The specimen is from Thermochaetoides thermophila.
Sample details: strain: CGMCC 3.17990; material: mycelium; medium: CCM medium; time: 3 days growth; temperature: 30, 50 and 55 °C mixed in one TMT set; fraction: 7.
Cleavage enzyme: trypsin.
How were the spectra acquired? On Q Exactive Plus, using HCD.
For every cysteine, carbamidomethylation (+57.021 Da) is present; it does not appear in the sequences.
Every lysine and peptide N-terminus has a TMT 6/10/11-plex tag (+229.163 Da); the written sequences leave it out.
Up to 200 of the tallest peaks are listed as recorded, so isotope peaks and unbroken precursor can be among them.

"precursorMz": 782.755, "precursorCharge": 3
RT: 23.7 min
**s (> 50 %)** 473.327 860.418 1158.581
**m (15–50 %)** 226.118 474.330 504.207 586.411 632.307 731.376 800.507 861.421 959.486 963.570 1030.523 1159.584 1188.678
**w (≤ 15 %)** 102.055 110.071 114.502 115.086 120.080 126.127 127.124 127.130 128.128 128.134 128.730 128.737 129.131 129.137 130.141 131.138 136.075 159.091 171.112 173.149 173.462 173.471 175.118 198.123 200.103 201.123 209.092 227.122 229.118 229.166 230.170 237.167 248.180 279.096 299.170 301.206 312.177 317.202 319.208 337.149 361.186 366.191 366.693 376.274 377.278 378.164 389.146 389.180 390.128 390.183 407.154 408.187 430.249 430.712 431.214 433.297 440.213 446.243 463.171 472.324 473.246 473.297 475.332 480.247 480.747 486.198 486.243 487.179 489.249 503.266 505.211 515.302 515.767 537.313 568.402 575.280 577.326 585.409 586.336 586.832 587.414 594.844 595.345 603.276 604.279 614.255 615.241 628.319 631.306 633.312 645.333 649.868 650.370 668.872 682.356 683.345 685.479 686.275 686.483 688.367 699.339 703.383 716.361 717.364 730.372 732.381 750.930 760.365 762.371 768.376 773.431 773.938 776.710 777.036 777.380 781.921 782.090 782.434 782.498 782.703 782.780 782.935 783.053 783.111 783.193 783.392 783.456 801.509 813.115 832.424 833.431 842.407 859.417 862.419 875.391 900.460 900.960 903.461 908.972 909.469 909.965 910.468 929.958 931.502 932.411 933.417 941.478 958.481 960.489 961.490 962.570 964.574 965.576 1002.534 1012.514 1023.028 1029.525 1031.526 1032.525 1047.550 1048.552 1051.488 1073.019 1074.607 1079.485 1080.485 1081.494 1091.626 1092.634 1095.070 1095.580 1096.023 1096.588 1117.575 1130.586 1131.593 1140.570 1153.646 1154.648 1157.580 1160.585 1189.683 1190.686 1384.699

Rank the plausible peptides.
SEGEVEVAQPQYDVLPK
Estimated confidence: 0.99

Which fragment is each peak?
102.055 (imm E) | 126.127 (tag reporter) | 127.124 (tag reporter) | 127.130 (tag reporter) | 128.128 (tag reporter) | 128.134 (tag reporter) | 129.131 (tag reporter) | 129.137 (tag reporter) | 130.141 (tag reporter) | 131.138 (tag reporter) | 136.075 (imm Y) | 171.112 (int. VA) | 198.123 (int. QP-28) | 200.103 (int. AQ) | 201.123 (int. EV-28) | 226.118 (int. QP) | 227.122 (int. QP isotope) | 229.118 (int. EV) | 230.170 (tag ion) | 237.167 (y2^2+) | 279.096 (int. YD) | 299.170 (int. VAQ) | 317.202 (b1) | 376.274 (y1) | 377.278 (y1 isotope) | 378.164 (int. YDV) | 389.180 (int. PQY) | 390.183 (int. PQY isotope) | 407.154 (int. QYD) | 446.243 (b2) | 473.327 (y2) | 474.330 (y2 isotope) | 475.332 (y2 2nd isotope) | 503.266 (b3) | 504.207 (int. PQYD) | 505.211 (int. PQYD isotope) | 537.313 (y7-18^2+) | 568.402 (y3-18) | 586.336 (y8-17^2+) | 586.411 (y3) | 586.832 (y8-17^2+ isotope) | 587.414 (y3 isotope) | 594.844 (y8^2+) | 595.345 (y8^2+ isotope) | 603.276 (int. PQYDV) | 604.279 (int. PQYDV isotope) | 632.307 (b4) | 633.312 (b4 isotope) | 649.868 (y9-18^2+) | 650.370 (y9-18^2+ isotope) | 685.479 (y4) | 686.483 (y4 isotope) | 703.383 (a5) | 716.361 (int. PQYDVL) | 717.364 (int. PQYDVL isotope) | 731.376 (b5) | 732.381 (b5 isotope) | 800.507 (y5) | 801.509 (y5 isotope) | 832.424 (a6) | 833.431 (a6 isotope) | 842.407 (b6-18) | 860.418 (b6) | 861.421 (b6 isotope) | 862.419 (b6 2nd isotope) | 941.478 (b7-18) | 959.486 (b7) | 960.489 (b7 isotope) | 961.490 (b7 2nd isotope) | 963.570 (y6) | 964.574 (y6 isotope) | 965.576 (y6 2nd isotope) | 1002.534 (a8) | 1012.514 (b8-18) | 1030.523 (b8) | 1031.526 (b8 isotope) | 1032.525 (b8 2nd isotope) | 1074.607 (y7-17) | 1091.626 (y7) | 1092.634 (y7 isotope) | 1130.586 (a9) | 1131.593 (a9 isotope) | 1140.570 (b9-18) | 1158.581 (b9) | 1159.584 (b9 isotope) | 1160.585 (b9 2nd isotope) | 1188.678 (y8) | 1189.683 (y8 isotope) | 1190.686 (y8 2nd isotope)

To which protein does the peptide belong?
40S ribosomal protein s5-like protein (CTHT_0015350, G0S1Z0, Chaetomium thermophilum), residues 2 to 18.

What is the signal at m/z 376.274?
m/z: 376.274 | Ion: y1 | Description: the last residue (K), charge 1+